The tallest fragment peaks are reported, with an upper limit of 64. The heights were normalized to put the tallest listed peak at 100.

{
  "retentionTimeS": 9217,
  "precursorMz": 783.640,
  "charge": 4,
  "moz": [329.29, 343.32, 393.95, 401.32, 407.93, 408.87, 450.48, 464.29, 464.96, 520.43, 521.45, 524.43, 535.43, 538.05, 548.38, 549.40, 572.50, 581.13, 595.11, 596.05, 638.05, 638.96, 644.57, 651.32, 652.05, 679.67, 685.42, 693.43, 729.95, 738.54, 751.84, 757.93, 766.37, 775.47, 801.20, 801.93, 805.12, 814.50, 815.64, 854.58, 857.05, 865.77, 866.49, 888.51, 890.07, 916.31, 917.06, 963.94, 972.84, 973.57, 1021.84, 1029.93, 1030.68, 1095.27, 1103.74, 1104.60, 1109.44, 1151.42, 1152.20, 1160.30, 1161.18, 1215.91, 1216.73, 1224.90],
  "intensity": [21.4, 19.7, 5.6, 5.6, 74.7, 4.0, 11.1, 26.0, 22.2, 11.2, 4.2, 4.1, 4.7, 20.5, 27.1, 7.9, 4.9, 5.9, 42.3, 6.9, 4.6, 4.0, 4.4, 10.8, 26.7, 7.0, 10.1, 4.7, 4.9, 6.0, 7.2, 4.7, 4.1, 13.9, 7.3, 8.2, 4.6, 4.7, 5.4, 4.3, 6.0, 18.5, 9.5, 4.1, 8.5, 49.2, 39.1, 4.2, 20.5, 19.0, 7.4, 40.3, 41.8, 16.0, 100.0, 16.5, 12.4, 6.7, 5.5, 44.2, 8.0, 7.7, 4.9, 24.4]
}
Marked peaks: y14++ 865.77 | y15++ 916.31 | y16++ 972.84 | y17++ 1029.93 | b2 401.32 | b3 548.38 | b4 685.42 | b5 814.50 | b5++ 407.93 | b6++ 464.29 | b7++ 538.05 | b8++ 595.11 | b9++ 651.32 | b11++ 766.37 | y8-H2O 973.57 | a3 520.43 | b4++ or y2-H2O 343.32 | b3 isotope 549.40
Call: [+229.1629]-GNFHEIFNLTENERPLAVC[+57.0215]ENGWR
Estimated confidence: almost certain
Monoisotopic mass: 3130.5246 Da | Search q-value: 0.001 | Order not shown by the fragments: G1-N2, N12-R24

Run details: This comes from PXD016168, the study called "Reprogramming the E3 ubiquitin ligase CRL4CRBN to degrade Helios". Source organism: Homo sapiens. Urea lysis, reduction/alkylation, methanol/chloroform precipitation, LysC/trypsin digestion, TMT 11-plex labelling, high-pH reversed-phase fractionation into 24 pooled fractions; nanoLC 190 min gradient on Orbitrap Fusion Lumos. Conditions of this sample: run type: fraction series; strain: Jurkat; material: cells; health: T-cell acute lymphoblastic leukemia cell line; time: 4 hours; tmt channels: vehicle (DMSO) x3, ALV1 1 µM, ALV2 1 µM; fraction: 17. Proteolysis: trypsin. Fragmentation was carried out by CID, with Orbitrap Fusion Lumos as the instrument. Fragments were measured at unit resolution, so match them within 0.5 m/z.